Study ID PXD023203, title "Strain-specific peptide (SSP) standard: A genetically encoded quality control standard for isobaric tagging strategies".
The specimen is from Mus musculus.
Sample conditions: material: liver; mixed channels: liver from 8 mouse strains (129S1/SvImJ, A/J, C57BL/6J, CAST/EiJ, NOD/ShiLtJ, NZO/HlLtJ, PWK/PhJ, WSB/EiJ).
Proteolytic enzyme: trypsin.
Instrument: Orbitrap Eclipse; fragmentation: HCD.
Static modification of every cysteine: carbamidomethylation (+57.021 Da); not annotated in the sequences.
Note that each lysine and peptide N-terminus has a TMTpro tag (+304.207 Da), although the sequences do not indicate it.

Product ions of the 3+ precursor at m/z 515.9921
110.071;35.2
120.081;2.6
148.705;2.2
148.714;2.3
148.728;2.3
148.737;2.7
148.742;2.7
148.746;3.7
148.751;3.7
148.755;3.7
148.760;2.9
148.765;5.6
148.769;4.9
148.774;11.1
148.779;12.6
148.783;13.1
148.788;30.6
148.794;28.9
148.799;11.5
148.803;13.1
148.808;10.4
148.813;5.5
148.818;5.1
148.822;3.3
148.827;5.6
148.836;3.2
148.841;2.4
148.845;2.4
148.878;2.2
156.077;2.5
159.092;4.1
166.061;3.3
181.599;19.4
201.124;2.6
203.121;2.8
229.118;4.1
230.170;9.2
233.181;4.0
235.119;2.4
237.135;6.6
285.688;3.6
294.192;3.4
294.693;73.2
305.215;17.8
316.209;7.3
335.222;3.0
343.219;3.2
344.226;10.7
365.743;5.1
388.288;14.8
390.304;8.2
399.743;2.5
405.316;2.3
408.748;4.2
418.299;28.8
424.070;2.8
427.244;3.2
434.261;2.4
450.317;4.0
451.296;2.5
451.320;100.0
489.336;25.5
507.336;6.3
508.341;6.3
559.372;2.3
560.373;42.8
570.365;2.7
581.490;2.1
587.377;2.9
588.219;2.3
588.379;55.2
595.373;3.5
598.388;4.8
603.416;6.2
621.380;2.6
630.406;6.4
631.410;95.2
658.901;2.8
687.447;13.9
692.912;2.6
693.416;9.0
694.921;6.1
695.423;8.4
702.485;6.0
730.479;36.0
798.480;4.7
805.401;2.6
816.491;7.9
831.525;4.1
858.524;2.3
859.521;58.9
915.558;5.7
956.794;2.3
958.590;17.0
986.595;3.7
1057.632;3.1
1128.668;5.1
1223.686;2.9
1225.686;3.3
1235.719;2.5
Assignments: 451.320: y1; 588.379: y2; 294.693: y2²⁺; 687.447: y3; 344.226: y3²⁺; 816.491: y4; 408.748: y4²⁺; 915.558: y5; 986.595: y6; 1057.632: y7; 1128.668: y8; 418.299: b1; 489.336: b2; 560.373: b3; 631.410: b4; 730.479: b5; 859.521: b6; 958.590: b7; 570.365: y2-H2O; 798.480: y4-H2O; 399.743: y4-H2O²⁺; 390.304: a1; 603.416: a4; 702.485: a5; 831.525: a6; 201.124: internal VE-CO; 229.118: internal VE; 237.135: internal VH; 110.071: Imm-H; 305.215: intact tag
What it could be:
1) IAAAVEVHK	secure, 99%
PTMs: only the fixed ones
Chemical formula: C58[13C]14H122N14[15N]4O18
Precursor error: +0.6 ppm
Intensity explained: 64%
From protein: Fumarate hydratase, mitochondrial (Fh, P97807)
Residues: 194-202
Measured neutral mass: 1544.954 Da
Specificity: one end was not made by the enzyme
Residues the ladder does not order: none